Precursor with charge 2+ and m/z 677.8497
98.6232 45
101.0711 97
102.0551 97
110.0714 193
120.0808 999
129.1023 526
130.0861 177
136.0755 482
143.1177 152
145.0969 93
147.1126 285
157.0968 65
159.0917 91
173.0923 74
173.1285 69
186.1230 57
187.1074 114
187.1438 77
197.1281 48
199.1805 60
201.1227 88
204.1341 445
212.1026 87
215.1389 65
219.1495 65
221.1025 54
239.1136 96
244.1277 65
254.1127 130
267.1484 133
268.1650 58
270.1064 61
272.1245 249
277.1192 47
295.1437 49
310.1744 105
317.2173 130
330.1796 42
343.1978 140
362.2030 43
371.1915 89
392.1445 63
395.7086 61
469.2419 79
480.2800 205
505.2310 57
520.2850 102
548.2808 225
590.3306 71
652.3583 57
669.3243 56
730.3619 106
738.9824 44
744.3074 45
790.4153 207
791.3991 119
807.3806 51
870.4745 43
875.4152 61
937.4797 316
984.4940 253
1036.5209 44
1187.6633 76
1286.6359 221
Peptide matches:
- [Formyl]-KDVDEFIYIGK (0.85)
- other (0.15)
Error: +2.4 ppm
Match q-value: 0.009
Peak labels:
102.0551  imm(E)
120.0808  imm(F)
129.1023  a1
130.0861  y1-NH3
136.0755  imm(Y)
147.1126  y1
157.0968  b1
186.1230  y2-H2O
187.1074  y2-NH3
204.1341  y2
244.1277  a2
254.1127  b2-H2O
272.1245  b2
277.1192  int EF
317.2173  y3
343.1978  a3
362.2030  y6-NH3++
371.1915  b3
392.1445  int DEF
480.2800  y4
505.2310  int DEFI
875.4152  b7
984.4940  y8

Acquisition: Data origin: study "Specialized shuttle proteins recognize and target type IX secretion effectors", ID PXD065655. Organism(s): Flavobacterium johnsoniae. Experimental condition: strain: CJ1827 (streptomycin-resistant derivative of ATCC 17061); material: cell lysate; medium: Casitone Yeast Extract (CYE); extract: anti-GFP co-immunoprecipitation after DSSO cross-linking. The digest was prepared with trypsin. The mass spectrometer was Q Exactive Plus. Processing: isotope clusters collapsed and converted to charge 1; other peaks left as measured.